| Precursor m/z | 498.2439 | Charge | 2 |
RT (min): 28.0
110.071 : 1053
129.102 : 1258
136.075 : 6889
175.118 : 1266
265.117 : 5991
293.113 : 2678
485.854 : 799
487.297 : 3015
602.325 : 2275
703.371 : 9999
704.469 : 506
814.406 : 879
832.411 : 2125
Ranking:
  YETDAIQR [0.99]
Formula: C42H66N12O16
Calculated monoisotopic mass: 994.4720 Da
Error: +1.3 ppm
Share of listed intensity explained: 91%
Cleavages seen: 5 of 7
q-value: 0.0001
Stretches of unproven order: A5-Q7
Ion assignments:
703.371,y6
136.075,immonium Y
265.117,a2
487.297,y4
293.113,b2
602.325,y5
832.411,y7
175.118,y1
814.406,y7-H2O

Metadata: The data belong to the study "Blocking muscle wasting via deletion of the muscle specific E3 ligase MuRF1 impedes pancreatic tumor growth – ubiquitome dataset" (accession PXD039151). Material from Mus musculus was analysed. Sample details: material: tibialis anterior muscle (pooled); extract: diGly (K-ε-GG) ubiquitin remnant peptide enrichment. Cleaved with trypsin. Mass spectrometer Orbitrap Fusion Lumos, fragmentation HCD.